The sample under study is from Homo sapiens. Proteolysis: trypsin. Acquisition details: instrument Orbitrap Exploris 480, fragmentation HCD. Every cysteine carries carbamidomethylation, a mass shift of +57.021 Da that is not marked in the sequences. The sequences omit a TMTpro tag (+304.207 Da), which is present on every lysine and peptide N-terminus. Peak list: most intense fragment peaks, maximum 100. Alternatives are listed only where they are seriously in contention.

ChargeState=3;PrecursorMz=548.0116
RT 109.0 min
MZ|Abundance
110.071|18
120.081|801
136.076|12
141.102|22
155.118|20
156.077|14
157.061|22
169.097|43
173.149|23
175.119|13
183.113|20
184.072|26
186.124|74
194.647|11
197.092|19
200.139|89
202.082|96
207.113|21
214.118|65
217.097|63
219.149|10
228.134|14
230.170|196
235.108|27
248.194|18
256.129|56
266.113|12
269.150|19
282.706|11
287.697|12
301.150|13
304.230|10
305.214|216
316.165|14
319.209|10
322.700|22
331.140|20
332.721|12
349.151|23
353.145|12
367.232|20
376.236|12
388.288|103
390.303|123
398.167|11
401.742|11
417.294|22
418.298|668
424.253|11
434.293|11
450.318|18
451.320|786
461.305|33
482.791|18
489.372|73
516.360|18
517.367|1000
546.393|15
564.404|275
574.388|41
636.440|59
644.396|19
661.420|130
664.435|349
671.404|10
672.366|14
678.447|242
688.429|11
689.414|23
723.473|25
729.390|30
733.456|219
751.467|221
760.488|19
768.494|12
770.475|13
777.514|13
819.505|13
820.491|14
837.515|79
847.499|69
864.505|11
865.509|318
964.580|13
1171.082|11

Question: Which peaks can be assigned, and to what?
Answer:
451.320: y1 +K
564.404: y2 +L
282.706: y2^2+
678.447: y3 +N
777.514: y4 +V
418.298: b1 +L
517.367: b2 +V
664.435: b3 +F
751.467: b4 +S
865.509: b5 +N
964.580: b6 +V
434.293: y1-NH3
546.393: y2-H2O
661.420: y3-NH3
760.488: y4-NH3
733.456: b4-H2O
847.499: b5-H2O
390.303: a1
489.372: a2
636.440: a3
723.473: a4
837.515: a5
184.072: int(SN-H2O)
186.124: int(NV-CO)
200.139: int(NL-CO)
202.082: int(SN)
207.113: int(FS-CO)
214.118: int(NV)
217.097: int(FS-H2O)
228.134: int(NL)
235.108: int(FS)
301.150: int(SNV)
331.140: int(FSN-H2O)
349.151: int(FSN)
120.081: immonium F
305.214: whole tag

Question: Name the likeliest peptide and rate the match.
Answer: LVFSNVNLK 0.99

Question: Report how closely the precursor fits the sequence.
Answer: Computed m/z 548.0110, giving +1.2 ppm error.

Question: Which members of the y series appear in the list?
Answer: y1, y2, y3 and y4.

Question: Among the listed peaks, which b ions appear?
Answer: b1, b2, b3, b4, b5 and b6.